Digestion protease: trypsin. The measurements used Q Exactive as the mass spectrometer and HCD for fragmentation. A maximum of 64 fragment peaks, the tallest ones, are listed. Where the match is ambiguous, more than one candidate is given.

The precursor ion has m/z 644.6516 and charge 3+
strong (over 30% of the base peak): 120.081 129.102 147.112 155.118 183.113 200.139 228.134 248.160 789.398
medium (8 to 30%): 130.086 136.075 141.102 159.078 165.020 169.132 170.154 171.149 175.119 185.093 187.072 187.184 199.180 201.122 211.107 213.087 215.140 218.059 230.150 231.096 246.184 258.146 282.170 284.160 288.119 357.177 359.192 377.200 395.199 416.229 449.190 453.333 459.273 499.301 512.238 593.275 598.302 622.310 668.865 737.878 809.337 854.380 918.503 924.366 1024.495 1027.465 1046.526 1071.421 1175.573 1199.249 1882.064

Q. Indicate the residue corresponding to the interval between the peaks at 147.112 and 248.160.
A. Between the peaks lies a gap of 101.048, matching threonine (T), for which the residue mass is 101.048.

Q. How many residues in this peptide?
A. It has 17 residues.

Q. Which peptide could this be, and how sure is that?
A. NLETEGLEEKPVSEETK [almost certain, 99%]

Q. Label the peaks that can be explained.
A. y1 at 147.112 | y2 at 248.160 | y3 at 377.200 | y5 at 593.275 | y7 at 789.398 | y7^2 at 395.199 | y9 at 1046.526 | y10 at 1175.573 | b2 at 228.134 | b3 at 357.177 | y1-18 at 129.102 | y1-17 at 130.086 | y2-18 at 230.150 | y3-18 at 359.192 | b2-17 at 211.107 | a2 at 200.139 | internal-PVS at 284.160 | internal-TEG at 288.119

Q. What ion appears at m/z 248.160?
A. Peak at m/z 248.160, assigned y2: the last 2 residues (TK), charge 1+.

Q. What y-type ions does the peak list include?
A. y1, y2, y3, y5, y7, y9 and y10.

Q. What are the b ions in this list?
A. b2 and b3.